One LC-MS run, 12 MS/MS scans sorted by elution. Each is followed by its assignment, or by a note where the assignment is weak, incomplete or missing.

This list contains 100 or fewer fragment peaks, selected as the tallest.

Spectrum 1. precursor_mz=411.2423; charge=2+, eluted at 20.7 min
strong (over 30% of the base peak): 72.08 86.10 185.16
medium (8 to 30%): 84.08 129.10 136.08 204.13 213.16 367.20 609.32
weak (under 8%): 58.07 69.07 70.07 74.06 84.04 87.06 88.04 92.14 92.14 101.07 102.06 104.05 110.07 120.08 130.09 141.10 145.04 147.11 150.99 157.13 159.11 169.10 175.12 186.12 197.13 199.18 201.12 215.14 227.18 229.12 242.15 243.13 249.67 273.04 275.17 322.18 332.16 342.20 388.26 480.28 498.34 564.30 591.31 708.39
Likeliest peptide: no peptide assigned

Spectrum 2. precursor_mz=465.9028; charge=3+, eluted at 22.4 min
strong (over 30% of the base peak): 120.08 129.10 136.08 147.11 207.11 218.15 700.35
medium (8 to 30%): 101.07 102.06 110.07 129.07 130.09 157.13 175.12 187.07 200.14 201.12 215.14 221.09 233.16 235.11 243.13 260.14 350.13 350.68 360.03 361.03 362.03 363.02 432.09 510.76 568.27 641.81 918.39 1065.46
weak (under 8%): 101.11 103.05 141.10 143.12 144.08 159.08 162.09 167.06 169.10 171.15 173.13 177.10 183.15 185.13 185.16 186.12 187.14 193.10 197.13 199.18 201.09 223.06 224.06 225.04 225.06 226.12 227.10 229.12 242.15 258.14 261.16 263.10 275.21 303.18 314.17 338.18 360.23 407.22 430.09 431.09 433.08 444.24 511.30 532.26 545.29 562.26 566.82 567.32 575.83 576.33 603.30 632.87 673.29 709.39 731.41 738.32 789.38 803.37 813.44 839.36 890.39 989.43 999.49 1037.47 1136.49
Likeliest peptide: IFDGFRDTPEAK
Conf.: 0.98
Modified residues: none
Elemental formula: C63H94N16O20
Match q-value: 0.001
What each peak is:
120.08	imm F
129.10	y1-H2O
147.11	y1
218.15	y2
130.09	y1-NH3
641.81	y11++
233.16	a2
568.27	y10++
510.76	y9++
102.06	imm E
200.14	y2-H2O
201.12	y2-NH3
444.24	y4
545.29	y5
101.11	imm K
261.16	b2

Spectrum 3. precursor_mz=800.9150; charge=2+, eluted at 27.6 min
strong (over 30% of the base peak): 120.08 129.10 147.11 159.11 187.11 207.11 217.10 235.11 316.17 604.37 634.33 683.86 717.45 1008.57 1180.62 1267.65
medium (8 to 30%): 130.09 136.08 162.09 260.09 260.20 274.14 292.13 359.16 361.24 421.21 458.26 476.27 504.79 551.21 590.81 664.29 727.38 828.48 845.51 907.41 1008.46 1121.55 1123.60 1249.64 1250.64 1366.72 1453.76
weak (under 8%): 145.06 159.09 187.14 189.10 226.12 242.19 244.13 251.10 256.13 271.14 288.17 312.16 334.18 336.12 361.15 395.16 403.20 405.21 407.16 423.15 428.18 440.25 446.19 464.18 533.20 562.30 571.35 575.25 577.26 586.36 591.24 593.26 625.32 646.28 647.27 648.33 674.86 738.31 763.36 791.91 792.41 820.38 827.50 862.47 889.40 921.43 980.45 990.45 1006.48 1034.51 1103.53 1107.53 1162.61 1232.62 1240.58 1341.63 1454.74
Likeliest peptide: unidentified

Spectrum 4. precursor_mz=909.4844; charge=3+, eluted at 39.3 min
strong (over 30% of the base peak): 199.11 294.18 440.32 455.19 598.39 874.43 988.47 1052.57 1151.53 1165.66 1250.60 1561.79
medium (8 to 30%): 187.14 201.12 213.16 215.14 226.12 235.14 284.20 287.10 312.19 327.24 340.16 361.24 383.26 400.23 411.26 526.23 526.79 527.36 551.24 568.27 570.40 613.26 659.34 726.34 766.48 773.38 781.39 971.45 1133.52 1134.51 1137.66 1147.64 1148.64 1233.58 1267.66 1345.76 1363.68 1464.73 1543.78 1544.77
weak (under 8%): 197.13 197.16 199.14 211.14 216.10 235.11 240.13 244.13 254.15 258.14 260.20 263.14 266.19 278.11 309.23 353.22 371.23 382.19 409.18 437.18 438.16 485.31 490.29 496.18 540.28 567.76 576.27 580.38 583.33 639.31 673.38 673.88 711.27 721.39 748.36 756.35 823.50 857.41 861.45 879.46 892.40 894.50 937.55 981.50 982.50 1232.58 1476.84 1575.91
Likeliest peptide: no confident match

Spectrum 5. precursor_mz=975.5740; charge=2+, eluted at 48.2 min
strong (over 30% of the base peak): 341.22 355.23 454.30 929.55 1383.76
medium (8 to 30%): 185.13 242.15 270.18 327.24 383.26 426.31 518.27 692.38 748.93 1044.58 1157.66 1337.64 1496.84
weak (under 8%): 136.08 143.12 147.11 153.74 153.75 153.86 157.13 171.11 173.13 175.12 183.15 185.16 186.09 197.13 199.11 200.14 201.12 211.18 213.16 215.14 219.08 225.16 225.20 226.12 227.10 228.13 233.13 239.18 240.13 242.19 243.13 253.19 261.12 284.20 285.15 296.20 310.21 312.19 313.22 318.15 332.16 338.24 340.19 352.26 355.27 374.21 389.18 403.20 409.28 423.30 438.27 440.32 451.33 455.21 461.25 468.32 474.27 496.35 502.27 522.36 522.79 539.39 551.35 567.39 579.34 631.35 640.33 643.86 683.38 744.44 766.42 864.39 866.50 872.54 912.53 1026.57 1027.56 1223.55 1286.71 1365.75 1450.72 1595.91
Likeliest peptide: no peptide assigned

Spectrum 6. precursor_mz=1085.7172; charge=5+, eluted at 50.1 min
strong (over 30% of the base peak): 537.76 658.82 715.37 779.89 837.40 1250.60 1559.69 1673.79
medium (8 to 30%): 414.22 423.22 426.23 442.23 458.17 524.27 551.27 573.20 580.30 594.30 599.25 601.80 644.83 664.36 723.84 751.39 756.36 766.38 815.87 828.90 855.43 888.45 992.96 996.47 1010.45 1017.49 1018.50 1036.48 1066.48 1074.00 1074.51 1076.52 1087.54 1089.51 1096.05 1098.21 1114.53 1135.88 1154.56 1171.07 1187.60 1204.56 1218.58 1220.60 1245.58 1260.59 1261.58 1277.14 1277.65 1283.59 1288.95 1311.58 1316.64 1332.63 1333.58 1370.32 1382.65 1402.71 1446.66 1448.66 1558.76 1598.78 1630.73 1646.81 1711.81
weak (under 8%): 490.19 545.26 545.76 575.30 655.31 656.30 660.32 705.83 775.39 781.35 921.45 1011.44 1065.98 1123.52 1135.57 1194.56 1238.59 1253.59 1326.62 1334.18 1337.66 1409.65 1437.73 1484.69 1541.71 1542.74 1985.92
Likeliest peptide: not identified

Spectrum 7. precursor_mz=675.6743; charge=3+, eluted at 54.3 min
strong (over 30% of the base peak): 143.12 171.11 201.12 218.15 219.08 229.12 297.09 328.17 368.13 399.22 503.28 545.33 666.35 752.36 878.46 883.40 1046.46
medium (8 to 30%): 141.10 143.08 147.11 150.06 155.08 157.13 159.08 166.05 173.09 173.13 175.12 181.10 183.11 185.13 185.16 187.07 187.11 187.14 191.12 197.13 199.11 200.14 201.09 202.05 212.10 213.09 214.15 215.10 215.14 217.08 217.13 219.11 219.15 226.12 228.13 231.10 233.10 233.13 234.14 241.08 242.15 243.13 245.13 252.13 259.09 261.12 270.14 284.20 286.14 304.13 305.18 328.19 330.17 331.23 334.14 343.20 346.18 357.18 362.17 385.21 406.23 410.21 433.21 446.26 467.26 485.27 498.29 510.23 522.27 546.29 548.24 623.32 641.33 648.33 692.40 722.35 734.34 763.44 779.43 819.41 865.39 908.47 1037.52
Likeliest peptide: EAPFTISELEEIYPTASK
Conf.: 0.99
Modified residues: none
Elemental formula: C92H141N19O32
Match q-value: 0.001
What each peak is:
503.28	y5
666.35	y6
147.11	y1
779.43	y7
173.09	a2
908.47	y8
305.18	y3
1037.52	y9
234.14	y2
485.27	y5-H2O
201.09	b2
406.23	y4
641.33	b6-H2O
648.33	y6-H2O
270.14	a3

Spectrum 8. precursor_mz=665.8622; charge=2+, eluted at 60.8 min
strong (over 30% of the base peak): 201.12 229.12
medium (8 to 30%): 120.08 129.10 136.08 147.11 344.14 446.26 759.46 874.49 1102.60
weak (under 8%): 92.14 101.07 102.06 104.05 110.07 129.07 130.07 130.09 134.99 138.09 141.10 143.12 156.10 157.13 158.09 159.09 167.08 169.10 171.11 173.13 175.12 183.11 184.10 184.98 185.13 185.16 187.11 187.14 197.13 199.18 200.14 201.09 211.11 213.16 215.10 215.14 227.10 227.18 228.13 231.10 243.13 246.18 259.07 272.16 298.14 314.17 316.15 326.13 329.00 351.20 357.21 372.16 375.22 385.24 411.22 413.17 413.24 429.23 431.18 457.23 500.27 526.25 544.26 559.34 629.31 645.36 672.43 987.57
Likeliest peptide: EDVIKNWAIDK
Conf.: 0.35
Other contenders: EVDIKNWAIDK (0.25); something else (0.40)
What each peak is (top candidate):
344.14	b3
129.10	y1-H2O
147.11	y1
446.26	y4
130.09	y1-NH3
375.22	y3
316.15	a3
102.06	a1
357.21	y3-H2O
429.23	y4-NH3
159.09	imm W
326.13	b3-H2O
457.23	b4

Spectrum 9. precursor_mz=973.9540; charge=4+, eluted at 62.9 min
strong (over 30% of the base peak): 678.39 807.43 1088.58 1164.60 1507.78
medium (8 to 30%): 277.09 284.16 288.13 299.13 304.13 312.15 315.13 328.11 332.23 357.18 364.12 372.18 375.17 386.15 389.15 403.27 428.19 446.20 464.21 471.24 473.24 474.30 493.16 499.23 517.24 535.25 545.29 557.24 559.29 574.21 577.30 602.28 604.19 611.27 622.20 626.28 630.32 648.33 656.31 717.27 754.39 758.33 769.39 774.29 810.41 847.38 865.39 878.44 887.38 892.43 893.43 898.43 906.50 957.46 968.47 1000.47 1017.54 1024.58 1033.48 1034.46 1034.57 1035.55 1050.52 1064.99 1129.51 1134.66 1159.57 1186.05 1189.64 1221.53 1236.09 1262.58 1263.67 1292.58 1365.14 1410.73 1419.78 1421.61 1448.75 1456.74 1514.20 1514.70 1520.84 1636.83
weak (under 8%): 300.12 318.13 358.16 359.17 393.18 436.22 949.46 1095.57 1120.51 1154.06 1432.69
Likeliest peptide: not identified

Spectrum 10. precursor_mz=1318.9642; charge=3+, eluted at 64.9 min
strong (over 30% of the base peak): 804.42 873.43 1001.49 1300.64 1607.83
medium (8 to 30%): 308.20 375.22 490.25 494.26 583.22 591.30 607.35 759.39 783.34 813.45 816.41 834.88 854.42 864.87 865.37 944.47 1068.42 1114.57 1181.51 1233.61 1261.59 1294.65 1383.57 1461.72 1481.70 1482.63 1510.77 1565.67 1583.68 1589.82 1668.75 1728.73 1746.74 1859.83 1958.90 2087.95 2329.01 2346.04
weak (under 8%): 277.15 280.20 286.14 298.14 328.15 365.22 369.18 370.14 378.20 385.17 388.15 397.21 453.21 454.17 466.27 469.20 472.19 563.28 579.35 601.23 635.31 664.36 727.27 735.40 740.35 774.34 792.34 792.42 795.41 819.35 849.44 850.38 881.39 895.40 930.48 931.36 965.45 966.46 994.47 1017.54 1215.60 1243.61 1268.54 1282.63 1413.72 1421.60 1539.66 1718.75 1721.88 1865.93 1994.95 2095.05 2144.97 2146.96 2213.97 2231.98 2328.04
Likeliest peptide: not identified

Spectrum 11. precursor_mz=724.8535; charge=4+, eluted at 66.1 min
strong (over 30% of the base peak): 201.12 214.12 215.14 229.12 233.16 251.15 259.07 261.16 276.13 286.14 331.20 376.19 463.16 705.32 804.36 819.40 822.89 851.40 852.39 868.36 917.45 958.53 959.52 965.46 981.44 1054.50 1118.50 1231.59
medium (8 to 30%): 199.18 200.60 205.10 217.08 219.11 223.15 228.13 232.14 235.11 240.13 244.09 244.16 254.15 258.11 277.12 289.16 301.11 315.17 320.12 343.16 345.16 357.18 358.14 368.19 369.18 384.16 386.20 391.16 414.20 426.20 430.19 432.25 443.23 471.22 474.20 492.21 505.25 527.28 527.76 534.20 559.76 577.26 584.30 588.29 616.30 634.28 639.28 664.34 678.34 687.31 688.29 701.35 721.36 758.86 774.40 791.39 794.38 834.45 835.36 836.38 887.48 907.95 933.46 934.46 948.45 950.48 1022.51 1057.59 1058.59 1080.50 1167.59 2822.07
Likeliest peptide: no confident match

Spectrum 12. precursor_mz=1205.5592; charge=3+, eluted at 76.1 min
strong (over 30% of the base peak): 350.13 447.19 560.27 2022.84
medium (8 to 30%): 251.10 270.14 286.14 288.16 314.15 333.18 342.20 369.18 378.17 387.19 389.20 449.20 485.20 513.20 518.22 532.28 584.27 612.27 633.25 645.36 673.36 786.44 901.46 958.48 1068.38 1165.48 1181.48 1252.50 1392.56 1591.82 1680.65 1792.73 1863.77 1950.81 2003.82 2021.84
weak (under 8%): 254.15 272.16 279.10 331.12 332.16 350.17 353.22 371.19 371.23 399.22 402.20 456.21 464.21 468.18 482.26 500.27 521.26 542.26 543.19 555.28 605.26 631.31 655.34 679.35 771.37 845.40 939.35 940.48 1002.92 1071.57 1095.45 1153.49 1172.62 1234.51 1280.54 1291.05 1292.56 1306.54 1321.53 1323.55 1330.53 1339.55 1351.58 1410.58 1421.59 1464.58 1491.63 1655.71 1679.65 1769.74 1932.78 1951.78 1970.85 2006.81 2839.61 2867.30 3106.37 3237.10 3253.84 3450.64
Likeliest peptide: not identified

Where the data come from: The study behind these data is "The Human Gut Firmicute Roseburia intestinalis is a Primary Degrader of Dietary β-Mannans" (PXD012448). Material from Roseburia intestinalis L1-82 was analysed. Mid-exponential cultures; bead-beating lysis, TCA precipitation, SDS-PAGE cut into five slices, in-gel tryptic digestion, C18 ZipTip desalting; nanoLC-MS/MS on Q Exactive; MaxQuant label-free quantification. Sample conditions: strain: L1-82; genome: PRJNA30005; medium: YCFA with 0.5% glucose; time: mid-exponential phase. Peptides were produced with trypsin as the protease. Note that the data were acquired on Q Exactive with HCD fragmentation.